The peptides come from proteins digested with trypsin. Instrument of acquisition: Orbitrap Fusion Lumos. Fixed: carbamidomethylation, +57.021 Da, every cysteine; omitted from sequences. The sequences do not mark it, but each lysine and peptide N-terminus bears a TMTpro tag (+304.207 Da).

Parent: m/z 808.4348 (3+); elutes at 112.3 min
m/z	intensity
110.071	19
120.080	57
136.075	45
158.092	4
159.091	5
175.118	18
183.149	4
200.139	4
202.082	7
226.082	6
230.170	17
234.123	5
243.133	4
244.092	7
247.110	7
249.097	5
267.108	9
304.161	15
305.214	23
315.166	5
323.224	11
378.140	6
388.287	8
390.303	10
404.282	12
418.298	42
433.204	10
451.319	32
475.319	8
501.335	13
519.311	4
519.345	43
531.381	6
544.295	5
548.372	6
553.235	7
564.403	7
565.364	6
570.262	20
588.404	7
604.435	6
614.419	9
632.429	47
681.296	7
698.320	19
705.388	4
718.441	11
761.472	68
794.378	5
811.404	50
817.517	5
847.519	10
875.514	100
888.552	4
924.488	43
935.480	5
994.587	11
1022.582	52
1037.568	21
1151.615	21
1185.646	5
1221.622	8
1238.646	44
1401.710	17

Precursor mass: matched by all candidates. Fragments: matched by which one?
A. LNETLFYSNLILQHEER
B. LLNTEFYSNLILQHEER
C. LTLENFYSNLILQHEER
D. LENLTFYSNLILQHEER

C fits best.

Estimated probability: 99%
Marked peaks: 175.118 (y1), 304.161 (y2), 433.204 (y3), 570.262 (y4), 698.320 (y5), 811.404 (y6), 924.488 (y7), 1037.568 (y8), 1151.615 (y9), 1238.646 (y10), 1401.710 (y11), 418.298 (b1), 519.345 (b2), 632.429 (b3), 761.472 (b4), 875.514 (b5), 1022.582 (b6), 1185.646 (b7), 158.092 (y1-NH3), 553.235 (y4-NH3), 681.296 (y5-NH3), 794.378 (y6-NH3), 1221.622 (y10-NH3), 501.335 (b2-H2O), 614.419 (b3-H2O), 390.303 (a1), 604.435 (a3), 847.519 (a5), 994.587 (a6), 202.082 (internal SN), 226.082 (internal EN-H2O), 243.133 (internal LE), 244.092 (internal EN), 249.097 (internal HE-H2O), 267.108 (internal HE), 315.166 (internal SNL), 110.071 (Imm-H), 120.080 (Imm-F), 136.075 (Imm-Y), 305.214 (whole tag)